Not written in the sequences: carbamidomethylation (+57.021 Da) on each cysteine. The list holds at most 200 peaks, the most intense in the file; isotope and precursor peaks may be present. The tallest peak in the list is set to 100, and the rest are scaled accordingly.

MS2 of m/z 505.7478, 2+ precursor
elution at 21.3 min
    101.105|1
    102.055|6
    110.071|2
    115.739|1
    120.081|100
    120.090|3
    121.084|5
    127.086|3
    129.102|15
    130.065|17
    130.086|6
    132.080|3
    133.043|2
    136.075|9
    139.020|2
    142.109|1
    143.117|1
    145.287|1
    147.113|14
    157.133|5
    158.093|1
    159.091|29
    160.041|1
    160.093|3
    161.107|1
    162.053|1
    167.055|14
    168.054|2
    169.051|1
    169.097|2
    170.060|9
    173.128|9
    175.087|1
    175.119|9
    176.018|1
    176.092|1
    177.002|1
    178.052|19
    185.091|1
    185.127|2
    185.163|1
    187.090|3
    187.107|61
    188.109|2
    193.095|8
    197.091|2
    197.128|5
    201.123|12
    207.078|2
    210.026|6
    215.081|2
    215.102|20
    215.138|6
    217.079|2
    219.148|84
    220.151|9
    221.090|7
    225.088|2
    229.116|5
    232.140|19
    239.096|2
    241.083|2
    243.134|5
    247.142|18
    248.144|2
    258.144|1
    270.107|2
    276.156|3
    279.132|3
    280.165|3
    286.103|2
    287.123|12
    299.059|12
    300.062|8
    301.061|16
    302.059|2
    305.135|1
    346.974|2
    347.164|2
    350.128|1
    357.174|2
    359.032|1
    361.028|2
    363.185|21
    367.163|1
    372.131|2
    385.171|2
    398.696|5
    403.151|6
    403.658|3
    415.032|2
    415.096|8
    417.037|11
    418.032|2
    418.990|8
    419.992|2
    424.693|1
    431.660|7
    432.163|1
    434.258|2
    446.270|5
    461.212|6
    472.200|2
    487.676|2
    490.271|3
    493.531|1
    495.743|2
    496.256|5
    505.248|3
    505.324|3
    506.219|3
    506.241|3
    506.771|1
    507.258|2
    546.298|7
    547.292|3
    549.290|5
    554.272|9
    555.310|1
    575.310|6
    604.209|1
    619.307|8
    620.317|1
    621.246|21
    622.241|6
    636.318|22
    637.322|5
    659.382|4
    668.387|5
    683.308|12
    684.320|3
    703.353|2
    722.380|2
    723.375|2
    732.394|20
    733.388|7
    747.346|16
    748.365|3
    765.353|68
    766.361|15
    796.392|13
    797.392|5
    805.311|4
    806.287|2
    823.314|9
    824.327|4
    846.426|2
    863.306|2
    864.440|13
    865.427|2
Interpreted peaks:
147.113: y1+ +K
554.272: y4+ +M[Oxidation]M[Oxidation]I
683.308: y5+ +E
796.392: y6+ +L
398.696: y6++
215.102: b2+ +DV
129.102: y1-H2O+
130.086: y1-NH3+
490.271: y4-CH4SO+
619.307: y5-CH4SO+
732.394: y6-CH4SO+
197.091: b2-H2O+
187.107: a2+
102.055: imm E
188.109: a2+ M+1
797.392: y6+ M+1
Ranking:
* DVLEM[Oxidation]M[Oxidation]IK (90%)
Mods: oxidation on M5 and oxidation on M6 | Calculated mass: 1009.4824 Da | Mass error: -1.3 ppm | Matched intensity: 18% | Observed mass: 1009.481 Da | Stretches of unproven order: D1-V2, M5-I7

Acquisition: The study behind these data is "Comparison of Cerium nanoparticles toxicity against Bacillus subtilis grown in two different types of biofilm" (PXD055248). The sample material stems from Bacillus subtilis. Conditions of this sample: strain: NCIB3610. Proteolysis: trypsin. Instrument for these spectra: Q Exactive.